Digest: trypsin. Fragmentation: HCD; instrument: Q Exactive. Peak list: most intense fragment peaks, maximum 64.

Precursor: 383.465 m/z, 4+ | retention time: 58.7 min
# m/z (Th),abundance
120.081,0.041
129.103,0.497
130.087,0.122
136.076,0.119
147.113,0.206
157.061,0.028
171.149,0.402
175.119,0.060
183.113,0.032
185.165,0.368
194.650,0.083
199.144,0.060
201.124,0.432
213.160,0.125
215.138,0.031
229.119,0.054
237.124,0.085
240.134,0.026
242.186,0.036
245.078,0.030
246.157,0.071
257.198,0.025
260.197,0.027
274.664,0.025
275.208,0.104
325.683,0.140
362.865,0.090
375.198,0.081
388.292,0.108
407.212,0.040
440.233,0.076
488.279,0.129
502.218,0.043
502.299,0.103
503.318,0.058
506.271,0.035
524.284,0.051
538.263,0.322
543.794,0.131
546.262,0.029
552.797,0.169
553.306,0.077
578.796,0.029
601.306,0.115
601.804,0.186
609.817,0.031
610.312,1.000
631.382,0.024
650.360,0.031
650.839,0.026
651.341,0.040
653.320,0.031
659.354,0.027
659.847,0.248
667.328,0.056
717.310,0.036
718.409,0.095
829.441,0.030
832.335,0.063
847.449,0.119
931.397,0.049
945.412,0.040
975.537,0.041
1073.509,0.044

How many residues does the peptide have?
Number of residues: 13.

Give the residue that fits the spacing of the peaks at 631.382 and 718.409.
They sit 87.027 apart, and that matches serine (S) (residue mass 87.032).

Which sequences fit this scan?
IVVN[+0.9840]EKESQDLKK (almost certain, 98%)

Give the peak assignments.
129.103 [y1-18]; 130.087 [y1-17]; 147.113 [y1]; 171.149 [VV-28 internal]; 185.165 [a2]; 194.650 [y3(2+)]; 199.144 [VV internal]; 201.124 [DL-28 internal]; 213.160 [b2]; 229.119 [DL internal]; 242.186 [LK internal]; 245.078 [N[+0.9840]E internal]; 257.198 [y2-18]; 275.208 [y2]; 388.292 [y3]; 407.212 [y10(3+)]; 440.233 [y11(3+)]; 488.279 [y8(2+)]; 502.218 [N[+0.9840]EKE internal]; 503.318 [y4]; 543.794 [y9-18(2+)]; 552.797 [y9(2+)]; 601.306 [y10-18(2+)]; 601.804 [y10-17(2+)]; 610.312 [y10(2+)]; 631.382 [y5]; 650.839 [y11-18(2+)]; 651.341 [y11-17(2+)]; 659.847 [y11(2+)]; 718.409 [y6]; 829.441 [y7-18]; 847.449 [y7]; 975.537 [y8]